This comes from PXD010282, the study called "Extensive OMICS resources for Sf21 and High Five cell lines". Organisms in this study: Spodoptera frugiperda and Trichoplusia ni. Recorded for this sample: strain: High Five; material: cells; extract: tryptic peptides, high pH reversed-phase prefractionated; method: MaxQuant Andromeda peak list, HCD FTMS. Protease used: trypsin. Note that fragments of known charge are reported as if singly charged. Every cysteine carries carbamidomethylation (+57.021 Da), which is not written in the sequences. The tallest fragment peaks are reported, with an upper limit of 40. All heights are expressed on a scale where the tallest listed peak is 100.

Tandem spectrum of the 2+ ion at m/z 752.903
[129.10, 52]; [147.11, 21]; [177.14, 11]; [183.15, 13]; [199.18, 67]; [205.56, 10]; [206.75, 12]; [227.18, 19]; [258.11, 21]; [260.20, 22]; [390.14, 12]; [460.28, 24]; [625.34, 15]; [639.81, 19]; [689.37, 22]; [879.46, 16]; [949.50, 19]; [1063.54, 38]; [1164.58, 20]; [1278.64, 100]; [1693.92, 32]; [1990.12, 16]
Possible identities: {"LLNTNNDFIAELK": 0.99}
Molecular formula: C67H109N17O22 | Monoisotopic mass: 1503.7933 Da | Share of listed intensity explained: 69% | Bond coverage: 7 of 12 | Observed mass: 1503.791 Da | Residues whose order the peaks leave open: N6-I9, A10-E11
Annotation: 147.11 (y1) | 260.20 (y2) | 460.28 (y4) | 949.50 (y8) | 1063.54 (y9) | 1164.58 (y10) | 1278.64 (y11) | 639.81 (y11 2+) | 227.18 (b2) | 129.10 (y1-H2O) | 199.18 (a2)